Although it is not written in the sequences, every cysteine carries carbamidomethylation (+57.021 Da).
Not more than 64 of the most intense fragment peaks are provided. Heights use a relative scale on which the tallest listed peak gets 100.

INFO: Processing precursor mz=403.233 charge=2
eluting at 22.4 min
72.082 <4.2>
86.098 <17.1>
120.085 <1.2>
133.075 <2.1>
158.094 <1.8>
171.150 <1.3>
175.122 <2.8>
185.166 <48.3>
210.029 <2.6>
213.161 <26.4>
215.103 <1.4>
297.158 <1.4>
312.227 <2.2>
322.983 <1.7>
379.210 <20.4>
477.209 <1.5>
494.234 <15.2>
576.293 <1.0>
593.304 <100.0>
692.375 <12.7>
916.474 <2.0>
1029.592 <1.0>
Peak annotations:
mz,ion
593.304,y5
185.166,a2
213.161,b2
379.210,y3
86.098,immonium L/I
494.234,y4
692.375,y6
72.082,immonium V
175.122,y1
312.227,b3
158.094,y1-NH3
477.209,y4-NH3
215.103,internal-VD
297.158,y5++
Candidate peptides:
1) LVVDGFR (secure)
Modifications: none | Formula: C37H60N10O10 | Intensity explained: 95% | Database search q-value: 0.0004 | Precursor neutral mass: 804.451 Da | Order taken from the database: G5-F6

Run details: Species: Streptomyces globisporus. Conditions of this sample: material: mycelium; setting: rhizosphere isolate of wild medicinal plants; medium: ISP-4 broth; time: 3 days growth; extract: intracellular proteins, tryptic digest. Protease: trypsin. Instrument | TripleTOF 5600.